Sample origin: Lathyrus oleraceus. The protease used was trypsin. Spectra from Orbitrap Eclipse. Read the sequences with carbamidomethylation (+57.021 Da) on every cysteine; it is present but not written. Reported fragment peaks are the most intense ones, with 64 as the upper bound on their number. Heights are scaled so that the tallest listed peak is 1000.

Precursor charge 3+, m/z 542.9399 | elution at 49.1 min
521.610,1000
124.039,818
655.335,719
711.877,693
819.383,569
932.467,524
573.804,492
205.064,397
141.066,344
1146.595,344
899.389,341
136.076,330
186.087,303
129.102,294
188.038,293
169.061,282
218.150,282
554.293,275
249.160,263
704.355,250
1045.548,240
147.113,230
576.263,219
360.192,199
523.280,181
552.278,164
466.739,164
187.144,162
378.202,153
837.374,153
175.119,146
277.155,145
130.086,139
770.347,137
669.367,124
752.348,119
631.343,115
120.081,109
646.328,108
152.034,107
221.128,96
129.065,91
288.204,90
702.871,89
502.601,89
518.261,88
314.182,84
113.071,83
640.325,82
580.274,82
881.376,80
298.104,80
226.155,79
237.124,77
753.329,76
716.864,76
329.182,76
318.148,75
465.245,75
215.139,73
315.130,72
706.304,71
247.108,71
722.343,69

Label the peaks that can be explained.
y1 +K = 147.113; y2 +A = 218.150; y5 +NDE = 576.263; y6 +K = 704.355; y7 +D = 819.383; y8 +L = 932.467; y8^2+ = 466.739; y9 +L = 1045.548; y9^2+ = 523.280; y10 +T = 1146.595; y10^2+ = 573.804; y11^2+ +Y = 655.335; y12^2+ +I = 711.877; b2 +GM[Oxidation] = 205.064; b3 +I = 318.148; y1-H2O = 129.102; y1-NH3 = 130.086; y3-H2O = 329.182; y11-H2O^2+ = 646.328; y12-H2O^2+ = 702.871; b2-CH4SO = 141.066; b5-CH4SO = 518.261; b6-CH4SO = 631.343; precursor-CH4SO^3+ = 521.610; int. TL-CO = 187.144; int. TL = 215.139; int. IY-CO = 249.160; int. IY = 277.155; int. IYT-H2O = 360.192; int. IYT = 378.202; Imm-Y = 136.076

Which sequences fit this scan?
* GM[Oxidation]IYTLLDKNDEAK (very strong, 99%)

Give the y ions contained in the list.
y1, y2, y5, y6, y7, y8, y9, y10, y11 and y12.